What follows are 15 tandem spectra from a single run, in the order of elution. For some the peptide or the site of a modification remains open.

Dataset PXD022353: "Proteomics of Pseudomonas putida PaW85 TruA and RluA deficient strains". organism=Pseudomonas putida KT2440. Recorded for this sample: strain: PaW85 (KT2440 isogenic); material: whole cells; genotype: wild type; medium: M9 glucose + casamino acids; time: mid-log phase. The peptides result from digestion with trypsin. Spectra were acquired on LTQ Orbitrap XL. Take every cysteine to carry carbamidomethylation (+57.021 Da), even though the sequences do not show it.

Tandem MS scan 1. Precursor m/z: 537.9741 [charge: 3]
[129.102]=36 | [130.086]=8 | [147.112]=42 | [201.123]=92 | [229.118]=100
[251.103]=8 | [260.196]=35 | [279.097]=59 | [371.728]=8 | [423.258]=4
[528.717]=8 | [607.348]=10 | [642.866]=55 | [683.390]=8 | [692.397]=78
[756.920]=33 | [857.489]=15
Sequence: VEVAVEKN[Deamidated]DRKPVK - probable
Monoisotopic mass: 1610.8992 Da
Organism: Pseudomonas putida
Peaks accounted for:
m/z 129.102: y(1)-H2O
m/z 130.086: y(1)-NH3
m/z 147.112: y(1)
m/z 201.123: a(2)
m/z 229.118: b(2)
m/z 371.728: y(6) 2+
m/z 607.348: y(10) 2+
m/z 642.866: y(11) 2+
m/z 683.390: y(12)-H2O 2+
m/z 692.397: y(12) 2+
m/z 756.920: y(13) 2+
m/z 857.489: y(7)

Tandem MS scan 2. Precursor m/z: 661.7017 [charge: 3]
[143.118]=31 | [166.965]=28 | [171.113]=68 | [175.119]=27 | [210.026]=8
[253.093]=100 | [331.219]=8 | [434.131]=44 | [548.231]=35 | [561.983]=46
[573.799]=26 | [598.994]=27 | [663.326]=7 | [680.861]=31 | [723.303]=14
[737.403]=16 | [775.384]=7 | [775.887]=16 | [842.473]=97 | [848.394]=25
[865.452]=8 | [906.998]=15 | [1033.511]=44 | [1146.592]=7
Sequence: VAEPLITLAKEDSVAN[Deamidated]RR - probable
Monoisotopic mass: 1982.0797 Da
Organism: Pseudomonas putida
Peaks accounted for:
m/z 143.118: a(2)
m/z 171.113: b(2)
m/z 175.119: y(1)
m/z 331.219: y(2)
m/z 561.983: y(15) 3+
m/z 573.799: y(10) 2+
m/z 680.861: y(12) 2+
m/z 737.403: y(13) 2+
m/z 842.473: y(15) 2+
m/z 906.998: y(16) 2+
m/z 1146.592: y(10)

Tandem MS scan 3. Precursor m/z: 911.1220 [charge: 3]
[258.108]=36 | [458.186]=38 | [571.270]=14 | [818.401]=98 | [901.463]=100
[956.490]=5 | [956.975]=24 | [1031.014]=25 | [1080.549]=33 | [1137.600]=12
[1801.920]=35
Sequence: AADAEIVMQPTTSAELDQDGAEKVLK picked at isotope +1 - uncertain
Peaks accounted for:
m/z 258.108: b(3)
m/z 458.186: b(5)
m/z 571.270: b(6)
m/z 901.463: y(17) 2+
m/z 956.490: y(18)-H2O 2+
m/z 956.975: y(18)-NH3 2+
m/z 1031.014: y(19) 2+
m/z 1080.549: y(20) 2+
m/z 1801.920: y(17)

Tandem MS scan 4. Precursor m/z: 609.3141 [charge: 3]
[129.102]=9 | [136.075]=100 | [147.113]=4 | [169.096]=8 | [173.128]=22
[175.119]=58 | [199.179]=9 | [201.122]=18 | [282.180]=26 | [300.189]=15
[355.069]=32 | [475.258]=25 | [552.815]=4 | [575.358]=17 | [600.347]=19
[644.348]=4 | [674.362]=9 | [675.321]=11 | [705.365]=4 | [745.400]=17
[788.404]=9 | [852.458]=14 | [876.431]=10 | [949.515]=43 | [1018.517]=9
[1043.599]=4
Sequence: AANSLANAYPGGYPAFIK picked at isotope +1 - uncertain
Peaks accounted for:
m/z 129.102: y(1)-H2O
m/z 136.075: imm. Y
m/z 147.113: y(1)
m/z 169.096: int PA
m/z 173.128: int SL-CO
m/z 201.122: int SL
m/z 475.258: y(9) 2+
m/z 575.358: y(5)
m/z 852.458: y(8)
m/z 876.431: b(9)
m/z 949.515: y(9)

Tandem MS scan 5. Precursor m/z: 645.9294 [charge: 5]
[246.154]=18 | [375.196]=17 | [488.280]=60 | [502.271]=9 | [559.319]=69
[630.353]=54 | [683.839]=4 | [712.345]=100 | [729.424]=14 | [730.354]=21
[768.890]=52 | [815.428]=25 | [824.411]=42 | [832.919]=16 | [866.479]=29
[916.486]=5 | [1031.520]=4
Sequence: IGVEGPYKVCLNEVQIGMTMHHAGIELAR picked at isotope +3 - favoured; else IGVEGPYKVCLN[Deamidated]EVQIGMTMHHAGIELAR picked at isotope +2 - outside chance
The extra dalton could be deamidation or an isotope peak.
Organism: Pseudomonas putida
Peaks accounted for (top candidate):
m/z 246.154: y(2)
m/z 488.280: y(4)
m/z 502.271: y(9) 2+
m/z 683.839: y(12) 2+
m/z 712.345: y(13) 2+
m/z 729.424: y(7)
m/z 730.354: b(13) 2+
m/z 768.890: y(14) 2+
m/z 824.411: y(15)-NH3 2+
m/z 832.919: y(15) 2+
m/z 866.479: y(8)

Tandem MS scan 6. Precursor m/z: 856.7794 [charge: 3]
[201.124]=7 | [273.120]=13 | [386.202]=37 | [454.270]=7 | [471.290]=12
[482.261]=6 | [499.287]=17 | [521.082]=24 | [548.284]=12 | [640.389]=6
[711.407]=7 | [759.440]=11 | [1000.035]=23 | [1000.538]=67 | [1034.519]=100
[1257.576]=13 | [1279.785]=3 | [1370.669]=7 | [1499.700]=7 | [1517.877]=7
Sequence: LSANIPTIASVELHDEQVTPFER picked at isotope +2 - probable
Monoisotopic mass: 2565.3075 Da
Organism: Pseudomonas putida
Peaks accounted for:
m/z 201.124: b(2)
m/z 273.120: int SAN
m/z 386.202: b(4)
m/z 471.290: a(5)
m/z 482.261: b(5)-NH3
m/z 499.287: b(5)
m/z 548.284: y(4)
m/z 1034.519: y(18) 2+
m/z 1257.576: y(10)
m/z 1370.669: y(11)
m/z 1499.700: y(12)

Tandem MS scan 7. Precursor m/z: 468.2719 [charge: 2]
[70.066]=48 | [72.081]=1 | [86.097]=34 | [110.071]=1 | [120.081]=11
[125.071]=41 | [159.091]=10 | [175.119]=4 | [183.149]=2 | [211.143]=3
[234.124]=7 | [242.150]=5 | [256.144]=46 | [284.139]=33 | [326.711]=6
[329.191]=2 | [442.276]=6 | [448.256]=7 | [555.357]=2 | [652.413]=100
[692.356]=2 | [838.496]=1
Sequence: PWPLIGPR - probable
Monoisotopic mass: 934.5389 Da
Organism: Pseudomonas putida
Peaks accounted for:
m/z 70.066: imm. P
m/z 86.097: imm. L/I
m/z 159.091: imm. W
m/z 175.119: y(1)
m/z 183.149: int PL-CO
m/z 211.143: int PL
m/z 256.144: a(2)
m/z 284.139: b(2)
m/z 326.711: y(6) 2+
m/z 329.191: y(3)
m/z 442.276: y(4)
m/z 555.357: y(5)
m/z 652.413: y(6)
m/z 838.496: y(7)

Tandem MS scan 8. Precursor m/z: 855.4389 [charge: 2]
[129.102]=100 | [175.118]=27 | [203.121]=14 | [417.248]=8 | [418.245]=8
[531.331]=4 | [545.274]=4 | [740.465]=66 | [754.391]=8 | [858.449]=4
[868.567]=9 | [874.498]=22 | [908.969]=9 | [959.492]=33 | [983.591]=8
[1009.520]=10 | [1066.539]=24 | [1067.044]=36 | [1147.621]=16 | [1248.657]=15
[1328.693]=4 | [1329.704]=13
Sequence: VMTETCIETIIATAR picked at isotope +1 - probable
Monoisotopic mass: 1707.8535 Da
Organism: Pseudomonas putida
Peaks accounted for:
m/z 175.118: y(1)
m/z 203.121: a(2)
m/z 418.245: y(4)
m/z 531.331: y(5)
m/z 874.498: y(8)
m/z 1147.621: y(10)
m/z 1248.657: y(11)

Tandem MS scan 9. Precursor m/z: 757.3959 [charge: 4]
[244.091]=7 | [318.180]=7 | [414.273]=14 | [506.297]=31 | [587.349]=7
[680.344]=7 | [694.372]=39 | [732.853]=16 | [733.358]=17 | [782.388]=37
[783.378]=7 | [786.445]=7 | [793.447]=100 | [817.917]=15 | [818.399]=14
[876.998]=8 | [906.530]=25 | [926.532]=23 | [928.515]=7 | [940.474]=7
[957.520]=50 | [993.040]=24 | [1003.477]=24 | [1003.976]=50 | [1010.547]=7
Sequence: FDSPHVQHFQQLVAQADGLIVSTPVYK picked at isotope +2 - probable
Monoisotopic mass: 3023.5505 Da
Organism: Pseudomonas putida
Peaks accounted for:
m/z 244.091: int ADG
m/z 506.297: y(4)
m/z 694.372: y(6)
m/z 732.853: b(12) 2+
m/z 733.358: b(12) 2+ 13C
m/z 782.388: b(13) 2+
m/z 793.447: y(7)
m/z 906.530: y(8)
m/z 1003.477: b(18) 2+
m/z 1003.976: b(18) 2+ 13C

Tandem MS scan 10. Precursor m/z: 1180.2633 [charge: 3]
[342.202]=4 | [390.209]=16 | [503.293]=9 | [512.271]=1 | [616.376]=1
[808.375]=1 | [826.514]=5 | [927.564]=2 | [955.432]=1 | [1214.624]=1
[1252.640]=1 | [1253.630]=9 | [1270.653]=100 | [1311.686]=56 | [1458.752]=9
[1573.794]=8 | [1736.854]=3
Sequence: QEADEVEILSGVFEGRTTGCSIGLLIRNTDQK picked at isotope +3 - uncertain
Peaks accounted for:
m/z 342.202: int VEI
m/z 1311.686: y(24) 2+
m/z 1573.794: b(29) 2+

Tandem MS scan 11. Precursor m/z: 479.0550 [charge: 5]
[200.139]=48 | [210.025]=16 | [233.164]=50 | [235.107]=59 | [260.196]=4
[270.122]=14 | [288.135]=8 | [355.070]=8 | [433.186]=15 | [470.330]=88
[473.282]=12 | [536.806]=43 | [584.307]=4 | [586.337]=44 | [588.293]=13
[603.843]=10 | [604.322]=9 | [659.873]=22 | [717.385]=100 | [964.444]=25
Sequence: WTYVFFIDFVGHHRDPLIK picked at isotope +1 - probable
Monoisotopic mass: 2389.2372 Da
Organism: Pseudomonas putida
Peaks accounted for:
m/z 260.196: y(2)
m/z 270.122: b(2)-H2O
m/z 288.135: b(2)
m/z 433.186: b(3)-H2O
m/z 470.330: y(4)
m/z 536.806: y(9) 2+
m/z 586.337: y(10) 2+
m/z 659.873: y(11) 2+
m/z 717.385: y(12) 2+

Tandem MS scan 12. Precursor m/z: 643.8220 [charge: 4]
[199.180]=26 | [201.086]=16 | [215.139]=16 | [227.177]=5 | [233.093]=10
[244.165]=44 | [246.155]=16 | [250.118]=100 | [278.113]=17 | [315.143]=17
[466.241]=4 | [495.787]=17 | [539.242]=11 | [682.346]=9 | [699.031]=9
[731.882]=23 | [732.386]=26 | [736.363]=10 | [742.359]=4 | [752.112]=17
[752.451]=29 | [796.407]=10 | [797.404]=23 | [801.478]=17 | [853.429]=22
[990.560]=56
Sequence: NYAEIEFNKVFSYLNNHLNNK picked at isotope +1 - uncertain
Peaks accounted for:
m/z 250.118: a(2)
m/z 278.113: b(2)
m/z 682.346: y(11) 2+
m/z 731.882: y(12) 2+
m/z 732.386: y(12) 2+ 13C
m/z 853.429: y(7)

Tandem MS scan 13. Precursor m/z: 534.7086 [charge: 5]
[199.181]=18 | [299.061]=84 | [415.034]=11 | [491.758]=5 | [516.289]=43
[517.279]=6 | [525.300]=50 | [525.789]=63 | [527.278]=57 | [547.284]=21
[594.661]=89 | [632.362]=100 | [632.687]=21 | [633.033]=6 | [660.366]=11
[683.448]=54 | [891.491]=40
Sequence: SGALFALILGDDELAKQEIGLKPLR picked at isotope +2 - uncertain
Peaks accounted for:
m/z 547.284: b(6)
m/z 594.661: y(16) 3+
m/z 632.362: y(17) 3+
m/z 660.366: b(7)
m/z 683.448: y(6)
m/z 891.491: y(16) 2+

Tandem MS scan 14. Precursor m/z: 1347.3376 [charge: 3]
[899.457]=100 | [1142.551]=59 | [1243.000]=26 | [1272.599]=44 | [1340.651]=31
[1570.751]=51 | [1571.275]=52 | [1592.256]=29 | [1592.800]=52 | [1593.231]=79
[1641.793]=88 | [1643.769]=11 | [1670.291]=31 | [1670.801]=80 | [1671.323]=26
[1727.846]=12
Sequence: ETLEILGVHCFGYQASEIVHIGQAIMNQPGEQNNLK picked at isotope +2 - uncertain
Peaks accounted for:
m/z 899.457: y(8)
m/z 1142.551: b(20) 2+
m/z 1272.599: y(11)
m/z 1340.651: parent-H2O 3+
m/z 1592.256: y(28) 2+
m/z 1641.793: y(15)
m/z 1670.291: y(30) 2+
m/z 1670.801: y(30) 2+ 13C

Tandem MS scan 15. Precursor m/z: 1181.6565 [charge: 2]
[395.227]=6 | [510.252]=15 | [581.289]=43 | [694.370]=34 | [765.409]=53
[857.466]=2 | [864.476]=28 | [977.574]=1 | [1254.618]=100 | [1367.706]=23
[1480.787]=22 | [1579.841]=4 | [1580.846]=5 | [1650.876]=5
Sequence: QALVDALAVLLPGQDFQFFLR picked at isotope +1 - probable; else Q[Deamidated]ALVDALAVLLPGQDFQFFLR - outside chance
The extra dalton could be deamidation or an isotope peak.
Monoisotopic mass: 2360.2893 Da
Organism: Pseudomonas putida
Peaks accounted for (top candidate):
m/z 395.227: b(4)-NH3
m/z 510.252: b(5)-NH3
m/z 581.289: b(6)-NH3
m/z 694.370: b(7)-NH3
m/z 765.409: b(8)-NH3
m/z 857.466: y(6)
m/z 864.476: b(9)-NH3
m/z 977.574: b(10)-NH3
m/z 1254.618: y(10)
m/z 1367.706: y(11)
m/z 1480.787: y(12)
m/z 1579.841: y(13)
m/z 1580.846: y(13) 13C
m/z 1650.876: y(14)